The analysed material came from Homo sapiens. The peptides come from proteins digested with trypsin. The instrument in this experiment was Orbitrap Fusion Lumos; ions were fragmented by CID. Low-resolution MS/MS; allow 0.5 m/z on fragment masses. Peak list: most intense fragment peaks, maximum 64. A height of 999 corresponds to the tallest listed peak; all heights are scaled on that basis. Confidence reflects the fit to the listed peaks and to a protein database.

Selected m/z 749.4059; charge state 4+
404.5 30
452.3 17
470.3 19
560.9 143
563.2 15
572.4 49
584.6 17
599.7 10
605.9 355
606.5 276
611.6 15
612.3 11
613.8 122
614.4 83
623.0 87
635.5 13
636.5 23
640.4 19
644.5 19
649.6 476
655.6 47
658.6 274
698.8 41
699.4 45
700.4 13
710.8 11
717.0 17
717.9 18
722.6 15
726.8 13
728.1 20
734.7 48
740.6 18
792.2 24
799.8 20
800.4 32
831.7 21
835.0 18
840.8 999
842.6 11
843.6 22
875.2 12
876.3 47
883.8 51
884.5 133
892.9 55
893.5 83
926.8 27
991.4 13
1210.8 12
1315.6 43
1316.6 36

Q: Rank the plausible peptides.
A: [+229.1629]-DHTDQTSETAPDASVPPSVK[+229.1629]PK[+229.1629] [almost certain, 99%]

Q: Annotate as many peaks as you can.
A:
y12+++	560.9
b8++	572.4
y7++	605.9
b9-H2O++	613.8
b9++	623.0
b10-H2O++	649.6
b10++	658.6
y10++	734.7
y11++	792.2
y12-H2O++	831.7
y12++	840.8
b14++	843.6
y13++	876.3
b15++	892.9
y14++	926.8
b10+	1315.6
b10+ M+1	1316.6

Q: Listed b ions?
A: b8, b9, b10, b14 and b15.

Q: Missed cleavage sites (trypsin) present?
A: There are none.